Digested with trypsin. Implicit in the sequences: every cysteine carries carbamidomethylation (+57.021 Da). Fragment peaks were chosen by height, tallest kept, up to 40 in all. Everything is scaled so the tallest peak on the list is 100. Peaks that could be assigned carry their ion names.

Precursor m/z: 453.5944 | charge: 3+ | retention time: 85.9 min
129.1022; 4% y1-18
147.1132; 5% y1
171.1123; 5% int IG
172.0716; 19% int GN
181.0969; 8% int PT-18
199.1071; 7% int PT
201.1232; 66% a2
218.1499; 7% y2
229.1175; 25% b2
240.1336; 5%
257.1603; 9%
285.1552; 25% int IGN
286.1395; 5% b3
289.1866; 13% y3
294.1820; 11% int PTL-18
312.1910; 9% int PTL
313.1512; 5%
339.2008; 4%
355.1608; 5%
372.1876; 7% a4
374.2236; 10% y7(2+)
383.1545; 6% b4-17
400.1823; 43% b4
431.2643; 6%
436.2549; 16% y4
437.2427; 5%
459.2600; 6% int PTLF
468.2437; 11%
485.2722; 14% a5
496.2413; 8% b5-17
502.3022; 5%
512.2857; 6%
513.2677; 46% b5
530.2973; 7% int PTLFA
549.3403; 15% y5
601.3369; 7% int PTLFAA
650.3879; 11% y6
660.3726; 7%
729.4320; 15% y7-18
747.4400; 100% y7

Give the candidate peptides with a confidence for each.
DIGNIVPTLFAAK (99%)

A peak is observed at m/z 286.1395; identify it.
m/z 286.1395: b3, the first 3 residues (DIG), charge 1+.

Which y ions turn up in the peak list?
y1, y2, y3, y4, y5, y6 and y7.